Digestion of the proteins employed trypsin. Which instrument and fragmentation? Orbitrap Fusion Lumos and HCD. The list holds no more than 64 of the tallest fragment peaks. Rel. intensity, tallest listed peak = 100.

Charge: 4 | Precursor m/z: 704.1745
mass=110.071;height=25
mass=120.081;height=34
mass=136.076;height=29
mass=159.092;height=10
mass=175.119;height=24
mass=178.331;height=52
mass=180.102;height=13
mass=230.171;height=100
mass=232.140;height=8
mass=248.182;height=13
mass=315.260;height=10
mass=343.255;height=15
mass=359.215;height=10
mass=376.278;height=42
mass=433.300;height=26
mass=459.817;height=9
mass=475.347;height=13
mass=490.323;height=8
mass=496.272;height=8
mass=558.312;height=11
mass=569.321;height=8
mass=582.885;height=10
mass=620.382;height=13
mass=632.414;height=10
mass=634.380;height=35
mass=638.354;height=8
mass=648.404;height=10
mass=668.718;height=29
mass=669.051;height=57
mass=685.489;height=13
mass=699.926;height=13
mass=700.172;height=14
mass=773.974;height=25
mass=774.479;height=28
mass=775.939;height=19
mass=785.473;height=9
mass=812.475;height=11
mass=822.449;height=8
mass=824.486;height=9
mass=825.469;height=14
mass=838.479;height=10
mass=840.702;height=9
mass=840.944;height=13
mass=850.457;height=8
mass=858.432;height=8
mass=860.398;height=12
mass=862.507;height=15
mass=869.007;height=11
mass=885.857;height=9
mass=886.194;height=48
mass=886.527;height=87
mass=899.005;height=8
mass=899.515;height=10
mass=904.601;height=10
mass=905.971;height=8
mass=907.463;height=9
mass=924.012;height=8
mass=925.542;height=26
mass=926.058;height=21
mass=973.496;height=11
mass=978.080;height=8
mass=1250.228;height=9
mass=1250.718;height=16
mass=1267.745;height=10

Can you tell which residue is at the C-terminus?
Lysine, written K.

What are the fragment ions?
376.278: y1 +K[+229.1629]; 433.300: y2 +G; 904.601: y4 +NK[+229.1629]; 582.885: y6++ +FI; 632.414: y7++ +V; 773.974: y10++ +PGE; 824.486: y16+++; 343.255: b1 +[+229.1629]-L; 490.323: b2 +F; 459.817: b4++ +AK[+229.1629]; 1267.745: b7 +YGE; 634.380: b7++; 775.939: b10++ +PGE; 825.469: b11++ +V; 899.005: b12++ +F; 1250.718: b7-NH3; 315.260: a1; 699.926: parent-NH3++++; 120.081: F immonium; 136.076: Y immonium; 230.171: tag ion; 700.172: parent-NH3++++ iso1; 774.479: y10++ iso1

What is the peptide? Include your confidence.
[+229.1629]-LFAK[+229.1629]YGEPGEVFINK[+229.1629]GK[+229.1629]
Posterior probability: 99%

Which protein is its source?
Splicing factor, proline- and glutamine-rich (SFPQ, P23246), residues 316 to 332.

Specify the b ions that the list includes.
b1, b2, b4, b7, b10, b11 and b12.

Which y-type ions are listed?
y1, y2, y4, y6, y7, y10 and y16.

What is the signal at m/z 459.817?
Identity of m/z 459.817: b4++ - the first 4 residues (LFAK), charge 2+.